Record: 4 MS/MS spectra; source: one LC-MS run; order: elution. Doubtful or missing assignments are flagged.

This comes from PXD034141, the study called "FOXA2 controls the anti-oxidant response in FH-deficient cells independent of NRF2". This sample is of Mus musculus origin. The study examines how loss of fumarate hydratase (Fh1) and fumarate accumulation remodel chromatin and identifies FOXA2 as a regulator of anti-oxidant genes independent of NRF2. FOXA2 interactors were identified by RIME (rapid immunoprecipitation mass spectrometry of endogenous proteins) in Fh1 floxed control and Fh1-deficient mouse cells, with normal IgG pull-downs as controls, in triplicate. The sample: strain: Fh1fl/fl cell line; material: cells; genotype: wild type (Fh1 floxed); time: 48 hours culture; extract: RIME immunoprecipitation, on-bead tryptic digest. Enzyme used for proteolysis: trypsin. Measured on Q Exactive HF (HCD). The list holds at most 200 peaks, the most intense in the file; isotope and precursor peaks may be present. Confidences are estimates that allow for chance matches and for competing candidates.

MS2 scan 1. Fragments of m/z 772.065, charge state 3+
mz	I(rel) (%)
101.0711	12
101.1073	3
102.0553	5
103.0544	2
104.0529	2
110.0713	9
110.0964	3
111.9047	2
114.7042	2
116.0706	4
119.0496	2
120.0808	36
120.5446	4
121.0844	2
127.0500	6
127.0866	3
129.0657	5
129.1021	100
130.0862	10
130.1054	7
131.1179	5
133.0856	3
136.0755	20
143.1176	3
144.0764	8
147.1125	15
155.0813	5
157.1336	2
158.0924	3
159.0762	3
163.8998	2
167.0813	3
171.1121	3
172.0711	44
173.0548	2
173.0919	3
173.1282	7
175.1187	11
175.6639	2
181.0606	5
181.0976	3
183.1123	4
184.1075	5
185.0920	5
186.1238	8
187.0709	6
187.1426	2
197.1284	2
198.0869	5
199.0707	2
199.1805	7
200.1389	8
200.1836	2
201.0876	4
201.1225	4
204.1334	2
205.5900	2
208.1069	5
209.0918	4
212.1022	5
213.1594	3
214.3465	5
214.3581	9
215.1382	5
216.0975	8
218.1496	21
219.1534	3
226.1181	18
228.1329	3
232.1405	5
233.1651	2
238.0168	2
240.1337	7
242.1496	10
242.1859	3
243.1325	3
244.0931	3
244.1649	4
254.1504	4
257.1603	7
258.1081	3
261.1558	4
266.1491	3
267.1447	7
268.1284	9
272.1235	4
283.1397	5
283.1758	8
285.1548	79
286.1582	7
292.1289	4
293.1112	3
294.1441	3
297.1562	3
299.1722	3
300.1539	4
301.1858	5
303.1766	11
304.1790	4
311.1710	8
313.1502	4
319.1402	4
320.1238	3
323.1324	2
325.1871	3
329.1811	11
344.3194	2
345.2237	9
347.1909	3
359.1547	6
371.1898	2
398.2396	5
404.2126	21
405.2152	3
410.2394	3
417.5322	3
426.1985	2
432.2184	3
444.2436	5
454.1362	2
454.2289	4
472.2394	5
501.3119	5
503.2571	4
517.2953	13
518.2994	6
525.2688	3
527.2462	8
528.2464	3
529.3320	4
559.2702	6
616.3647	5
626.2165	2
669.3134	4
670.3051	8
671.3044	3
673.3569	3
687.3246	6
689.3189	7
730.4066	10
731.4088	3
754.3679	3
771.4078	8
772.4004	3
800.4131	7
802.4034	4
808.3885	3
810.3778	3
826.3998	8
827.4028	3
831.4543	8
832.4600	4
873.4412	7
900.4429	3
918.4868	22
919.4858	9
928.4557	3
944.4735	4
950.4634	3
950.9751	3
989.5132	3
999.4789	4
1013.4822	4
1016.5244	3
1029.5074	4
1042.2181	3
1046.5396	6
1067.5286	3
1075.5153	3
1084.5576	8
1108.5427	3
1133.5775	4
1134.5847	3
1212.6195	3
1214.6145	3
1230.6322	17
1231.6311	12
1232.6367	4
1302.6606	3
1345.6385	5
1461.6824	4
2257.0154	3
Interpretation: NGLIQSLKDDPSQSTNVLGEAK
Est. probability: 75%
Close rivals: anything else [25%]
Observed mass: 2313.173 Da
Annotation: y1 at 147.1125, y2 at 218.1496, y3 at 347.1909, y4 at 404.2126, y5 at 517.2953, y6 at 616.3647, y7 at 730.4066, y8 at 831.4543, y9 at 918.4868, y10 at 1046.5396, y11 at 1133.5775, y12 at 1230.6322, b2 at 172.0711, b3 at 285.1548, b4 at 398.2396, b10 at 1084.5576, y1-H2O at 129.1021, y1-NH3 at 130.0862, y2-H2O at 200.1389, y2-NH3 at 201.1225, y3-H2O at 329.1811, y12-H2O at 1212.6195, y18-NH3++ at 950.4634, b3-H2O at 267.1447, b3-NH3 at 268.1284, b10-NH3 at 1067.5286, a2 at 144.0764, a3 at 257.1603, GEA internal at 258.1081, LGE internal at 300.1539, PSQ internal at 313.1502, KDD internal at 359.1547, LGEA internal at 371.1898, SLKD internal at 444.2436, LKDD internal at 472.2394, imm(Q) at 101.0711, imm(K) at 101.1073, imm(E) at 102.0553, y1-H2O M+1 at 130.1054, y2 M+1 at 219.1534, b3 M+1 at 286.1582, y4 M+1 at 405.2152, y5 M+1 at 518.2994, y7 M+1 at 731.4088, y8 M+1 at 832.4600, y9 M+1 at 919.4858, y11 M+1 at 1134.5847, y12 M+1 at 1231.6311, y12 M+2 at 1232.6367

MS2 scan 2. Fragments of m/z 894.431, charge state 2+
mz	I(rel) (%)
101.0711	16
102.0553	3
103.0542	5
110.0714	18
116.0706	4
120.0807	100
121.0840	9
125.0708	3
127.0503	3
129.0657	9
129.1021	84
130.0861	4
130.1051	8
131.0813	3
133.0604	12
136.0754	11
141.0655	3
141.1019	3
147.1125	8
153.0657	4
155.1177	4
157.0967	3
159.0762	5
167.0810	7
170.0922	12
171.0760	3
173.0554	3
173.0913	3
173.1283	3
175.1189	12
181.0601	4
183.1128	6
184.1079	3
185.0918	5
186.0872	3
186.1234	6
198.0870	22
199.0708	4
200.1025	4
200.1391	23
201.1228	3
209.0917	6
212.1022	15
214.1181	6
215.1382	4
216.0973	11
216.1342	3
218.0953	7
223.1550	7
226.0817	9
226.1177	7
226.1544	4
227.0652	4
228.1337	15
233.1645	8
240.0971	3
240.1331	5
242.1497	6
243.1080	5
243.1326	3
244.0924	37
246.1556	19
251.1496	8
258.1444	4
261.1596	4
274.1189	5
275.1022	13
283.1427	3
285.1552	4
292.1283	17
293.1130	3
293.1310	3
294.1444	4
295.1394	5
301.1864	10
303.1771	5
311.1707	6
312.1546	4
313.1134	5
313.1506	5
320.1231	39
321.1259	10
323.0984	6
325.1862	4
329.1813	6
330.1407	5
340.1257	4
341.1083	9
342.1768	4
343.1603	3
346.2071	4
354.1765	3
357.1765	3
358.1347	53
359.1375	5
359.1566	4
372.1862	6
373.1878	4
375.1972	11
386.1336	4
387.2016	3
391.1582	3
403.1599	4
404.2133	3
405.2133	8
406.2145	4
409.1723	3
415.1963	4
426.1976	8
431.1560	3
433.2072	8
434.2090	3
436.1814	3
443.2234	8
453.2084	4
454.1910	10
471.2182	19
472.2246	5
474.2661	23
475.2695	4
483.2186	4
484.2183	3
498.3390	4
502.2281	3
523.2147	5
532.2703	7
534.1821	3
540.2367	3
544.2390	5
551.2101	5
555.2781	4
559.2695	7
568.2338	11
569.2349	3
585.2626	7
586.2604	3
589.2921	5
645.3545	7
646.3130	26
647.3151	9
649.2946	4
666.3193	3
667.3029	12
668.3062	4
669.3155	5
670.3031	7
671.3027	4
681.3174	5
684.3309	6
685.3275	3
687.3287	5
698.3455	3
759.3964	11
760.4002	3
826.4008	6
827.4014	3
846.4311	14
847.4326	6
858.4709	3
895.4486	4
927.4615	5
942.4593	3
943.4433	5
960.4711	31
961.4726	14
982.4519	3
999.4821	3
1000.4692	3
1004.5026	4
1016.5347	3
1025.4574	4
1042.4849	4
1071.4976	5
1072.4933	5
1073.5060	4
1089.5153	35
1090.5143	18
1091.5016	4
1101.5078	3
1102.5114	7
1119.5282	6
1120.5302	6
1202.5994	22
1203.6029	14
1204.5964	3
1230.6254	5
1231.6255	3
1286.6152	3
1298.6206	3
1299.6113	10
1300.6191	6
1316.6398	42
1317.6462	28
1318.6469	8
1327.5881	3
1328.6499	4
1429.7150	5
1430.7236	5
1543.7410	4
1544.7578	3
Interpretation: N(deam)QNINLENSLGDVEAR with an M+1 precursor
Est. probability: 75%
Close rivals: NQN(deam)INLENSLGDVEAR with an M+1 precursor [15%]
Protein match: Keratin, type I cytoskeletal 18 (Krt18, P05784)
Location: 308-323
Observed mass: 1786.847 Da (M+1 peak)
Annotation for the leading candidate: y1 at 175.1189, y2 at 246.1556, y3 at 375.1972, y4 at 474.2661, y5 at 589.2921, y6 at 646.3130, y7 at 759.3964, y8 at 846.4311, y9 at 960.4711, y10 at 1089.5153, y11 at 1202.5994, y12 at 1316.6398, y13 at 1429.7150, b2 at 244.0924, b3 at 358.1347, b4 at 471.2182, b5 at 585.2626, b6 at 698.3455, y9-H2O at 942.4593, y9-NH3 at 943.4433, y10-H2O at 1071.4976, y10-NH3 at 1072.4933, y12-H2O at 1298.6206, y12-NH3 at 1299.6113, b2-H2O at 226.0817, b2-NH3 at 227.0652, b3-H2O at 340.1257, b3-NH3 at 341.1083, b4-H2O at 453.2084, b4-NH3 at 454.1910, b5-NH3 at 568.2338, b6-NH3 at 681.3174, a2 at 216.0973, a3 at 330.1407, a4 at 443.2234, SLG-H2O internal at 240.1331, SLG internal at 258.1444, NIN internal at 342.1768, NLE internal at 357.1765, NSLG internal at 372.1862, imm(Q) at 101.0711, imm(E) at 102.0553, b3 M+1 at 359.1375, b4 M+1 at 472.2246, y4 M+1 at 475.2695, b5-NH3 M+1 at 569.2349, b5 M+1 at 586.2604, y6 M+1 at 647.3151, y7 M+1 at 760.4002, y8 M+1 at 847.4326, y9 M+1 at 961.4726, y10-NH3 M+1 at 1073.5060, y10 M+1 at 1090.5143, y11 M+1 at 1203.6029, y11 M+2 at 1204.5964, y12-NH3 M+1 at 1300.6191, y12 M+1 at 1317.6462, y12 M+2 at 1318.6469, y13 M+1 at 1430.7236

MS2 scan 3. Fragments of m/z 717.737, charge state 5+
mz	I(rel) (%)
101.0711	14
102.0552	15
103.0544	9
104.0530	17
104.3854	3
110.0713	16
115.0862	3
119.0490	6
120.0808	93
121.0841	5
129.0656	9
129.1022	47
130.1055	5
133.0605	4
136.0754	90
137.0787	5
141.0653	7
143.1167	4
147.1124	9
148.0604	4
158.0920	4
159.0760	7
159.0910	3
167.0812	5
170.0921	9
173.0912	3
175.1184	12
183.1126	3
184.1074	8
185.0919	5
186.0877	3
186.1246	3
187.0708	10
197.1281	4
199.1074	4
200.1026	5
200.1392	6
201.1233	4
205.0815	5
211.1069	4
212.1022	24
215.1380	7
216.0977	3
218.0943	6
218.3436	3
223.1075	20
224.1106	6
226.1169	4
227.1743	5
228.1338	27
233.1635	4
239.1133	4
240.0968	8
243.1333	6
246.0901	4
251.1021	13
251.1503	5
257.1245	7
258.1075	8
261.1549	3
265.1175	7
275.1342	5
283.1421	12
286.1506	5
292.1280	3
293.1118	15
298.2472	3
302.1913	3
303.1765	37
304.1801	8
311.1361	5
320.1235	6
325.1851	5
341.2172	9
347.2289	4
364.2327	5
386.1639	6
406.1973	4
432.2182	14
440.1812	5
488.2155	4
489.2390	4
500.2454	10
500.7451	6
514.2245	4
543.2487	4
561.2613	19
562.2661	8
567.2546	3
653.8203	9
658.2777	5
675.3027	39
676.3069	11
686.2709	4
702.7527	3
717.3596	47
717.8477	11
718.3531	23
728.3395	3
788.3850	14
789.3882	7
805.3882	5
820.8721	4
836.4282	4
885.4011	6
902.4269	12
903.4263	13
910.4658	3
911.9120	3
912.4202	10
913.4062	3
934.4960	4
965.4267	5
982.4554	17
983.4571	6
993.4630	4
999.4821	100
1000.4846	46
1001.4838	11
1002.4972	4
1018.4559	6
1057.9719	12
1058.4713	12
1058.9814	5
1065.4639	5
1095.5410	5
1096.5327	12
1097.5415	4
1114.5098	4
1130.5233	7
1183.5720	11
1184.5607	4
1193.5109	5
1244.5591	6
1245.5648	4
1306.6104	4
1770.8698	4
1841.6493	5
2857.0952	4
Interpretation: ADAQQNKFN(deam)KDQQSAFYEILNMPNLNEEQR
Est. probability: 75%
Close rivals: ADAQQN(deam)KFNKDQQSAFYEILNMPNLNEEQR [15%]
The fragments leave the site open.
Protein match: Immunoglobulin G-binding protein A (spa, P38507)
Location: 93-122
Observed mass: 3583.649 Da
Annotation for the leading candidate: y1 at 175.1184, y2 at 303.1765, y3 at 432.2182, y4 at 561.2613, y5 at 675.3027, y6 at 788.3850, y7 at 902.4269, y8 at 999.4821, y8++ at 500.2454, y9 at 1130.5233, y10 at 1244.5591, b2 at 187.0708, b3 at 258.1075, b4 at 386.1639, b5 at 514.2245, b8 at 903.4263, b9 at 1018.4559, b16++ at 911.9120, b18++ at 1057.9719, b19++ at 1114.5098, y1-NH3 at 158.0920, y2-NH3 at 286.1506, y4-H2O at 543.2487, y5-NH3 at 658.2777, y7-NH3 at 885.4011, y8-NH3 at 982.4554, b3-H2O at 240.0968, a2 at 159.0760, PN-CO internal at 184.1074, AQ internal at 200.1026, LN-CO internal at 200.1392, PN internal at 212.1022, EI-CO internal at 215.1380, QS internal at 216.0977, NM-CO internal at 218.0943, IL internal at 227.1743, LN internal at 228.1338, EI internal at 243.1333, NM internal at 246.0901, QQ internal at 257.1245, YE-CO internal at 265.1175, FY-CO internal at 283.1421, YE internal at 293.1118, FY internal at 311.1361, PNL internal at 325.1851, ILN internal at 341.2172, YEI internal at 406.1973, FYE internal at 440.1812, imm(Q) at 101.0711, imm(E) at 102.0552, imm(M) at 104.0530, imm(F) at 120.0808, imm(Y) at 136.0754, imm(F) M+1 at 121.0841, imm(Y) M+1 at 137.0787, y2 M+1 at 304.1801, y8++ M+1 at 500.7451, y4 M+1 at 562.2661, y5 M+1 at 676.3069, y6 M+1 at 789.3882, y8-NH3 M+1 at 983.4571, y8 M+1 at 1000.4846, y8 M+2 at 1001.4838, b18++ M+1 at 1058.4713, b18++ M+2 at 1058.9814, y10 M+1 at 1245.5648

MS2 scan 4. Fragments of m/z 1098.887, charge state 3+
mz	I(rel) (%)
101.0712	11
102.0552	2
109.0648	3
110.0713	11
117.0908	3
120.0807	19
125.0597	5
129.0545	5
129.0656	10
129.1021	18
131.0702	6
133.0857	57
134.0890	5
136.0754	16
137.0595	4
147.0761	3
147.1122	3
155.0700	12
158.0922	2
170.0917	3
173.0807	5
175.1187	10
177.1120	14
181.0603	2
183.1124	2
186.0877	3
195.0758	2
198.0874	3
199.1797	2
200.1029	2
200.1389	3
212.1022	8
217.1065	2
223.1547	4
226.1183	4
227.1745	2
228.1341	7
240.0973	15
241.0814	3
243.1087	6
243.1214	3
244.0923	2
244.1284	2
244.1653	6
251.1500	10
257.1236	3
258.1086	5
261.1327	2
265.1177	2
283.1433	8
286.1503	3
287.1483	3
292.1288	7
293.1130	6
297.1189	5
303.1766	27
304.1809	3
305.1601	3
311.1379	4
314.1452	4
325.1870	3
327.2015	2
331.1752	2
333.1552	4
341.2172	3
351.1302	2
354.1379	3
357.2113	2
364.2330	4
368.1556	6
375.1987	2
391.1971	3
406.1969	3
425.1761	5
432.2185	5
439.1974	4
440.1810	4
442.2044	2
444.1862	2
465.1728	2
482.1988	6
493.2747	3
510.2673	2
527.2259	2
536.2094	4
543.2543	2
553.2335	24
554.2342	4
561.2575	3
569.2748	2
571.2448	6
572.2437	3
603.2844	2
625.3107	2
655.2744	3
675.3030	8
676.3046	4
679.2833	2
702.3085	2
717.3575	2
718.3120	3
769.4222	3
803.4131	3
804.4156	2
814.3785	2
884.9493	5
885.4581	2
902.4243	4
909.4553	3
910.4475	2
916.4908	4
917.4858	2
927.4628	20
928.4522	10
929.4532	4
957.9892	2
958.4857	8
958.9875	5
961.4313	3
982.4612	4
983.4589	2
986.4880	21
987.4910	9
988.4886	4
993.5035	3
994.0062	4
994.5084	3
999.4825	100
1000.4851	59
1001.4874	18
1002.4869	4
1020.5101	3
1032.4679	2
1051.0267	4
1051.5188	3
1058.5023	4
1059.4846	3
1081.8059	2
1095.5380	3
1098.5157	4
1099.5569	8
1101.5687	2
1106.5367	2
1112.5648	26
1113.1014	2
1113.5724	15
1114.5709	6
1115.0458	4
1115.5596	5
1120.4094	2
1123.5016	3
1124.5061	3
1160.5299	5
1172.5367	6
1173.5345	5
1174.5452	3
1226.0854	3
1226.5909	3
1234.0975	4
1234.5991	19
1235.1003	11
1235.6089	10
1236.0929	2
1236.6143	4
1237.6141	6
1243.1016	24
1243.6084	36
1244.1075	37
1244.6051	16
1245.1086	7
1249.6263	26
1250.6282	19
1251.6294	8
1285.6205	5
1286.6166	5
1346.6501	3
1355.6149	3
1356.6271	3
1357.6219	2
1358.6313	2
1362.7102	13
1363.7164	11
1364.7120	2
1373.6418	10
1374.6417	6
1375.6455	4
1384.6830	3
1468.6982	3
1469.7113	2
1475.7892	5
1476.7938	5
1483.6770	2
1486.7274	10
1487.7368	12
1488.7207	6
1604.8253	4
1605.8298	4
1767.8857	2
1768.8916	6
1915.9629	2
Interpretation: AAGGGGLLGASFKSTGSSVPELEYAAAEFERLK, carrying an aluminium ion in place of three protons (+23.958 Da) at an undetermined site
Est. probability: 40%
Close rivals: NPMLWATVLSSYYFGGNASRAGTPRHVSVR [15%]; anything else [45%]
Another sequence also explains some of the peaks.
Observed mass: 3293.639 Da
Annotation for the leading candidate: y1 at 147.1122, y23++ at 1285.6205, y31+++ at 1051.5188, b3 at 200.1029, b4 at 257.1236, b5 at 314.1452, b19 at 1605.8298, b19++ at 803.4131, b21++ at 928.4522, y1-H2O at 129.1021, y3-NH3++ at 200.1389, a5 at 286.1503, imm(E) at 102.0552, imm(F) at 120.0807, imm(Y) at 136.0754